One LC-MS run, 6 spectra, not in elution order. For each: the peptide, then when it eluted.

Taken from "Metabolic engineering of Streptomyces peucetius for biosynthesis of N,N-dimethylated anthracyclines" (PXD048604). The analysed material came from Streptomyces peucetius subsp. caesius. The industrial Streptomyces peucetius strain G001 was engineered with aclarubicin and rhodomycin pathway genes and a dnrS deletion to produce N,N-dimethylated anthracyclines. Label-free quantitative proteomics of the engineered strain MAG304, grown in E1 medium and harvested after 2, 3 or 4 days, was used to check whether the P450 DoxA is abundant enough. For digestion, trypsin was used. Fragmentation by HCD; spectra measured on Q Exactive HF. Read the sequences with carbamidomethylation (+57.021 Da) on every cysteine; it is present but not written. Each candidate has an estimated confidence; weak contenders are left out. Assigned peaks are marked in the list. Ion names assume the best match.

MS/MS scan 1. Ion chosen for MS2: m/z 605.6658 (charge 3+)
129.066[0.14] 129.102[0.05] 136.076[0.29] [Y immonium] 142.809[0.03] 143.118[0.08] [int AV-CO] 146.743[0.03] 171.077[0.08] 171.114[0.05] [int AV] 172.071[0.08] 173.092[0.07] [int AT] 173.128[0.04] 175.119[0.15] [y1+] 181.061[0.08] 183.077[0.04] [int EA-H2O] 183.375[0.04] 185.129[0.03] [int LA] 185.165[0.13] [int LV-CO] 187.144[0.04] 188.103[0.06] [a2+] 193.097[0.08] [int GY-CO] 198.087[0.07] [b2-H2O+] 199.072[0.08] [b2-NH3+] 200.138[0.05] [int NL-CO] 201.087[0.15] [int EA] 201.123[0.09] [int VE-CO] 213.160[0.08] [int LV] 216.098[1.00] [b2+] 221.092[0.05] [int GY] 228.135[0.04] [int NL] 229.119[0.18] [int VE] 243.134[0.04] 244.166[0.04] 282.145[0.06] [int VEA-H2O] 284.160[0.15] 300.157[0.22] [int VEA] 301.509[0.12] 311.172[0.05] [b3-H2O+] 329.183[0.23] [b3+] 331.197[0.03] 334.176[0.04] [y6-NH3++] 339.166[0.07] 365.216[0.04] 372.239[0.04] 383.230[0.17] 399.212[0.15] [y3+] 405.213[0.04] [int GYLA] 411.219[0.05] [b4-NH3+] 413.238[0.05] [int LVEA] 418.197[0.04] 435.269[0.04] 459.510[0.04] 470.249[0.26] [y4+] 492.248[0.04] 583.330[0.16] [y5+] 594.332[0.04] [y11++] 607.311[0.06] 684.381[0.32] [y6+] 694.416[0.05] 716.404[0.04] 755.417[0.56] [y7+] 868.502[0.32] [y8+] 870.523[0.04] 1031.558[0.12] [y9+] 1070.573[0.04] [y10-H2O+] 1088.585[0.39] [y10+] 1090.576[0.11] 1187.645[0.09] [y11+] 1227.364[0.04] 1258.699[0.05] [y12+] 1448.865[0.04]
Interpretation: TNLVEAVGYLATLASHR
Reliability: very strong
Elution time: 66.7 minutes

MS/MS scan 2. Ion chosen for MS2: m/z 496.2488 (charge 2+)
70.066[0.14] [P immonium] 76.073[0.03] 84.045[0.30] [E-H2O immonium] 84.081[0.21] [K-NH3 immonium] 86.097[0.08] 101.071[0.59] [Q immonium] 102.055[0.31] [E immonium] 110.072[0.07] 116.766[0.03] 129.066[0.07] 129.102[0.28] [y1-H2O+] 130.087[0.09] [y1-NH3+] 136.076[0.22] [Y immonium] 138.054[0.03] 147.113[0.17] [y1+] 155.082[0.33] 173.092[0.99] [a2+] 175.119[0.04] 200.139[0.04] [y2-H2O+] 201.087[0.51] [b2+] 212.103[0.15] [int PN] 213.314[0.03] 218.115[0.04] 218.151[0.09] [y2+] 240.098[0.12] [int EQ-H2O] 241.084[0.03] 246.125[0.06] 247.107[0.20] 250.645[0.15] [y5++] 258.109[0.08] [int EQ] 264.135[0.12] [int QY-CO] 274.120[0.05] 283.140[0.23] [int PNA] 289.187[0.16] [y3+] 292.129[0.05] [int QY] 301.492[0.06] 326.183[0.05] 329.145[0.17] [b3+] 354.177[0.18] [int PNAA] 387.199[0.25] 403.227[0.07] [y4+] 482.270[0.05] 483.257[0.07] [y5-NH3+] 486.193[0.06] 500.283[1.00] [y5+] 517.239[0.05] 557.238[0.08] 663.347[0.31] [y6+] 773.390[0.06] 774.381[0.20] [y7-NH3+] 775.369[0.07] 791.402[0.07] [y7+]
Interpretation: AEQYPNAAK
Reliability: very strong
Elution time: 17.8 minutes

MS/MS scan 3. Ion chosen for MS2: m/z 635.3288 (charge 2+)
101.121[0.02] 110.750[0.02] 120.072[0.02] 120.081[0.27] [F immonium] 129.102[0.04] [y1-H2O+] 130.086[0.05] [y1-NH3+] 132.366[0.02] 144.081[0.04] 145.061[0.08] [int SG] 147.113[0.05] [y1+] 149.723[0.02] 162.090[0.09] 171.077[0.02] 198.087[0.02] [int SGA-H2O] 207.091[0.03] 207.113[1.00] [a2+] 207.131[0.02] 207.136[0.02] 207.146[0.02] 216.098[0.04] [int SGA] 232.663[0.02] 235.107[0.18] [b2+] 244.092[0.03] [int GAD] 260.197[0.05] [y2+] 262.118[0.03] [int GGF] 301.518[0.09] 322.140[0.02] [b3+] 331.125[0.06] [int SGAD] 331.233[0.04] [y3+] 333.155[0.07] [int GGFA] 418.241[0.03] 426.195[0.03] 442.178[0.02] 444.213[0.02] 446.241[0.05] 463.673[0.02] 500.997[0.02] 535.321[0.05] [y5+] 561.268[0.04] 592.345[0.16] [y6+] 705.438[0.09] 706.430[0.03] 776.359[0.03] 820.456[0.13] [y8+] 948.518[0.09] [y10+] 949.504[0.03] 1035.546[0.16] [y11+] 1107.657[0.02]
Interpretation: SFSGADLGGFAIK
Reliability: very strong
Elution time: 51.3 minutes

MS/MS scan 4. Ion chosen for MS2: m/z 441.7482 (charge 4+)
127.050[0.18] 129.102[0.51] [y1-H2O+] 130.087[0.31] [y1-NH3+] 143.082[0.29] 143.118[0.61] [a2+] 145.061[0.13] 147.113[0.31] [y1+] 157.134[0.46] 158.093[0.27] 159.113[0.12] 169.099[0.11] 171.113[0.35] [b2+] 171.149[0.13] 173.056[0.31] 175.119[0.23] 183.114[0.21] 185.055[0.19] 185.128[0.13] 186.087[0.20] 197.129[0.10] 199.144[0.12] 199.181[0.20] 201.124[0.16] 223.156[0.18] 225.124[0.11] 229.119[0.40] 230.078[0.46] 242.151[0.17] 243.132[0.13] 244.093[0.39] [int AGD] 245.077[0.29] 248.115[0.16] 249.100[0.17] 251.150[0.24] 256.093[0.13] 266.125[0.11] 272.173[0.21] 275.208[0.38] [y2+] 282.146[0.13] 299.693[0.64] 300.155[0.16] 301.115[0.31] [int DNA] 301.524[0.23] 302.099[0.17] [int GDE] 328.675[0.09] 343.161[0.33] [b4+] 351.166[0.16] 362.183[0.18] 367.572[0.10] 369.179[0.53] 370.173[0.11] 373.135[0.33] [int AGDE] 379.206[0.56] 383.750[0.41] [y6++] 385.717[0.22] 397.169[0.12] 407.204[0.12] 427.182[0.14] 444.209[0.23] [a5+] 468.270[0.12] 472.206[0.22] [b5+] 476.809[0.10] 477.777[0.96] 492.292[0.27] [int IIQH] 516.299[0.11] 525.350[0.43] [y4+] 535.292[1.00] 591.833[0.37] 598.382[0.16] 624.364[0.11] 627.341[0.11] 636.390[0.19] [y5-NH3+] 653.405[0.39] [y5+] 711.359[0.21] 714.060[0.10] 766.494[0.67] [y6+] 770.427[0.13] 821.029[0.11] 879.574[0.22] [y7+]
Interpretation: VAGDELDNAIIQHIKK
Reliability: very strong
Elution time: 42.8 minutes

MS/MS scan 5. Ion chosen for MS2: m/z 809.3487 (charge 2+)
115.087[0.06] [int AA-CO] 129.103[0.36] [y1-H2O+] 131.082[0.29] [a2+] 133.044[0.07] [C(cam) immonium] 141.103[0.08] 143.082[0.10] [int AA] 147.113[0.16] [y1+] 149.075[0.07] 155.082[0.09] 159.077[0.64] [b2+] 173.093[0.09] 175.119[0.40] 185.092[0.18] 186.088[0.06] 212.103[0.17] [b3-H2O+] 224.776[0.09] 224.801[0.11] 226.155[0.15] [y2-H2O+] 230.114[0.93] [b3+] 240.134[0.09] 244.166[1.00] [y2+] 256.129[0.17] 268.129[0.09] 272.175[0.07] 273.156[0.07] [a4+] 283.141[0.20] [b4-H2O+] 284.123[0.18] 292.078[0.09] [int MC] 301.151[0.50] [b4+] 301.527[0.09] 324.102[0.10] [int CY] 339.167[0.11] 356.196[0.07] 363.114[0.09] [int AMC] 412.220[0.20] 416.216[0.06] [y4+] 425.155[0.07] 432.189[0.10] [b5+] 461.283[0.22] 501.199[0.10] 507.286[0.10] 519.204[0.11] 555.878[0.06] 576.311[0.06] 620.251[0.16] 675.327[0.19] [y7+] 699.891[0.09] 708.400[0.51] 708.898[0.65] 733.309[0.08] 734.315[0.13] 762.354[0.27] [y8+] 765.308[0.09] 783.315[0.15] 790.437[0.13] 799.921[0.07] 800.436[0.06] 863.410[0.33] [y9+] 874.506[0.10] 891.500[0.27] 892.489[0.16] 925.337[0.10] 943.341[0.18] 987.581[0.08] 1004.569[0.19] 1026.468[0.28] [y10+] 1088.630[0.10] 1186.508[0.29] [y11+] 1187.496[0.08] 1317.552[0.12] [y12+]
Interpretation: SAAAMCYTSGTTGDPK
Reliability: very strong
Elution time: 25.8 minutes

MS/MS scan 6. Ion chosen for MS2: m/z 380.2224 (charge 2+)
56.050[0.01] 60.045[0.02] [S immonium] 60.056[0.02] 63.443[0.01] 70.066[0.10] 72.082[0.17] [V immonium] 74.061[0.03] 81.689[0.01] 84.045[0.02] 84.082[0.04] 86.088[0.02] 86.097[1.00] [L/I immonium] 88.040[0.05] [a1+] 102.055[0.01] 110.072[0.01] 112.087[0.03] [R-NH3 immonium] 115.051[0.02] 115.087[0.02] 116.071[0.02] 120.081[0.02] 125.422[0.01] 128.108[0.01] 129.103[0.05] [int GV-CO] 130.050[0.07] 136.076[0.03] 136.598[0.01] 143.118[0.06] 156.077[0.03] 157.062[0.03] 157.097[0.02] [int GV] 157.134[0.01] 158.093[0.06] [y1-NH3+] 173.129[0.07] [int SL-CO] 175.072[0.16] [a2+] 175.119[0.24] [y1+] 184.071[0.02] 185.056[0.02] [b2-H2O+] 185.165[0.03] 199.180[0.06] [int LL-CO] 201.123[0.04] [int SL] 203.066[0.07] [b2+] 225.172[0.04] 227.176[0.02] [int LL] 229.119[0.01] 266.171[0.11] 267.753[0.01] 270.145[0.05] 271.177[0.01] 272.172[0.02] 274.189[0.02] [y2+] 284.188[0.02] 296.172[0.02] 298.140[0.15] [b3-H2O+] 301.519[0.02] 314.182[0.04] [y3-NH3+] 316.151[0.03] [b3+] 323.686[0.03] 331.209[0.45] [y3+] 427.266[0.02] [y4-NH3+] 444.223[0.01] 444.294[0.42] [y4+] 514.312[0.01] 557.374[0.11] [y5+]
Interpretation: DSLLGVR
Reliability: very strong
Elution time: 35.0 minutes